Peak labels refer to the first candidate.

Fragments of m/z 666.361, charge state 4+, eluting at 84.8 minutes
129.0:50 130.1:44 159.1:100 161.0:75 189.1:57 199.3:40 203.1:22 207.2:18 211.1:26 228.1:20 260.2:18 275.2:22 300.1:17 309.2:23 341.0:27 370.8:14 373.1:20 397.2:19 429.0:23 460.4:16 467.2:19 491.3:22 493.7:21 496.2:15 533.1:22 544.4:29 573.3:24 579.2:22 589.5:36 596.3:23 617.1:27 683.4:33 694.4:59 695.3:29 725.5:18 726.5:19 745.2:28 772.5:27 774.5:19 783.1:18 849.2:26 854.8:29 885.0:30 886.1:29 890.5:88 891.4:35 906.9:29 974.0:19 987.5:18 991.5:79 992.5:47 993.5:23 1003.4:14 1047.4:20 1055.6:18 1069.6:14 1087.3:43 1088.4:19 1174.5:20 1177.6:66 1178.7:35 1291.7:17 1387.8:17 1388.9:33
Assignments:
y2 +KK: 275.2
y5 +NAL: 573.3
y8 +GFL: 890.5
y9 +T: 991.5
y9++: 496.2
y10 +W: 1177.6
y10++: 589.5
y12 +PL: 1387.8
y12++: 694.4
y13++ +T: 745.2
y23+++: 854.8
b2 +TS: 189.1
b9++: 467.2
b11 +LQ: 1174.5
y1-H2O: 129.0
b4-H2O: 373.1
a2: 161.0
immonium W: 159.1
y8 isotope: 891.4
y9 isotope: 992.5
y10 isotope: 1178.7
Rank 1: TSSDTTRSPLQTPLWTGFLNALKK (good, 90%)
Molecular formula: C119H192N32O37; Calculated monoisotopic mass: 2661.4126 Da; Cleavages seen: 10 of 23

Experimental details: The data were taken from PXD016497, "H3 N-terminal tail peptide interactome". The sample analysed here came from Xenopus laevis. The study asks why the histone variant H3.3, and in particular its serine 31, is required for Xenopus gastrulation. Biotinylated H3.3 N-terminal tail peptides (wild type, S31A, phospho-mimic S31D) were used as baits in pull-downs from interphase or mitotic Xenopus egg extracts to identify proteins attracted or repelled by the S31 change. Proteins were cut into peptides with trypsin. The instrument was Orbitrap Fusion, and the fragmentation method was HCD. MS2 resolution: low (0.5 m/z tolerance).